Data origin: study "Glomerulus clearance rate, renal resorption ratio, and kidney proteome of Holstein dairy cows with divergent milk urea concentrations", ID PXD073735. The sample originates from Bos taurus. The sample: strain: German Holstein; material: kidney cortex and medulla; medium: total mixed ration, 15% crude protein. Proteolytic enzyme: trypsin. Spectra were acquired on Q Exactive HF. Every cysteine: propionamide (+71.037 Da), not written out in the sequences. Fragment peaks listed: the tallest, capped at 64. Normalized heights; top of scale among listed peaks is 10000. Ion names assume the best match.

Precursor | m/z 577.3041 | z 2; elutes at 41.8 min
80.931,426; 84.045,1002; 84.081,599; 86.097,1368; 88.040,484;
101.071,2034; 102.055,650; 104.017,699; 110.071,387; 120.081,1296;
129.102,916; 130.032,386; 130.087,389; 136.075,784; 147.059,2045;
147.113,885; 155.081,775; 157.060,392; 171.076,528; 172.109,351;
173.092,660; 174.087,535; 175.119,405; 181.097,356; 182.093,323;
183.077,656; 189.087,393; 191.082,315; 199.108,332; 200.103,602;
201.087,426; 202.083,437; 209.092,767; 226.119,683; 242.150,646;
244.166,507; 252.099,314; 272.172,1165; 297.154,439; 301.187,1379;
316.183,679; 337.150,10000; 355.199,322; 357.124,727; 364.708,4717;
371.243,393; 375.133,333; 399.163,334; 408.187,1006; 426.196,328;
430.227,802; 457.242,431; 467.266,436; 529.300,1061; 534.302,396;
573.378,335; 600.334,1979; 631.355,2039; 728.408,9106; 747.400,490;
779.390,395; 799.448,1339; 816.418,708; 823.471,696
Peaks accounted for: 175.119: y1, 272.172: y2, 371.243: y3, 534.302: y4, 631.355: y5, 316.183: y5^2, 728.408: y6, 364.708: y6^2, 799.448: y7, 426.196: b4, 209.092: b2-H2O, 337.150: b3-H2O, 408.187: b4-H2O, 102.055: a1, 199.108: a2, 172.109: internal-QA-CO, 200.103: internal-QA, 226.119: internal-PQ, 297.154: internal-PQA, 457.242: internal-PPYV, 84.045: E-H2O immonium, 101.071: Q immonium, 136.075: Y immonium
Best candidate: EPQAPPYVPR (prob. 0.99)
Modifications: none; Chemical formula: C53H80N14O15; Monoisotopic mass: 1152.5928 Da; Precursor mass error: +0.8 ppm; Share of listed intensity explained: 59%; Cleavages seen: 7 of 9; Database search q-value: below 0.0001; Taxon: Bos taurus; Measured neutral mass: 1152.594 Da; Order not shown by the fragments: E1-Q3